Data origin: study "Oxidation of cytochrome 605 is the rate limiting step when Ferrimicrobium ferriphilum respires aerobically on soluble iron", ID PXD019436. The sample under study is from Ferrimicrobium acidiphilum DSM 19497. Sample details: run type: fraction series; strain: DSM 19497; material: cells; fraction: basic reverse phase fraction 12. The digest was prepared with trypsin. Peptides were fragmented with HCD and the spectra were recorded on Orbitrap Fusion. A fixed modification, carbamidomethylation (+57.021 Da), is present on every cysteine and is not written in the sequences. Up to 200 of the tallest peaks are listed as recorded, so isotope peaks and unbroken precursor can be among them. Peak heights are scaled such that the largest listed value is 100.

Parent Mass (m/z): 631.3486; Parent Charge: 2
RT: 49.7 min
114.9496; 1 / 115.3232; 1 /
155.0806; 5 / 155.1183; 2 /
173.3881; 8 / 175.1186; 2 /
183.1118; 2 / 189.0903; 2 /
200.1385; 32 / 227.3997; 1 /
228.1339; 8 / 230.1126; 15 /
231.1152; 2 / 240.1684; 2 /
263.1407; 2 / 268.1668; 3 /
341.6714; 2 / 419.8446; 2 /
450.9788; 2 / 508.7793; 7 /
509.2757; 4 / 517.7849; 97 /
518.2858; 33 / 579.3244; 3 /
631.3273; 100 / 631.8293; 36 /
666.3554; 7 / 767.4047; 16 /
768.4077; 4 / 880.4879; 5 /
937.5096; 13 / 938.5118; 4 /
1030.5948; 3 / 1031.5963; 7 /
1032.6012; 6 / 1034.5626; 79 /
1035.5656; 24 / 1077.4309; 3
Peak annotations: 155.0806: internal PG | 175.1186: y1 | 200.1385: a2 | 228.1339: b2 | 268.1668: internal IPG | 508.7793: y9-H2O²⁺ | 517.7849: y9²⁺ | 518.2858: y9²⁺ 13C | 579.3244: y4 | 666.3554: y5 | 767.4047: y6 | 768.4077: y6 13C | 880.4879: y7 | 937.5096: y8 | 938.5118: y8 13C | 1034.5626: y9 | 1035.5656: y9 13C
Candidate sequences: {"NIPGLTSYIQR": "99%"}
Elemental formula: C56H92N16O17; Theoretical neutral mass: 1260.6826 Da; Precursor error: +0.0 ppm; Matched intensity: 63%; Cleavages seen: 7 of 10; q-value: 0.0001; Protein match: Peptidase M20 dimerisation domain-containing protein (FEAC_27960, A0A0D8FQP2); Location: 58-68; Taxon: Ferrimicrobium acidiphilum; Precursor neutral mass: 1260.683 Da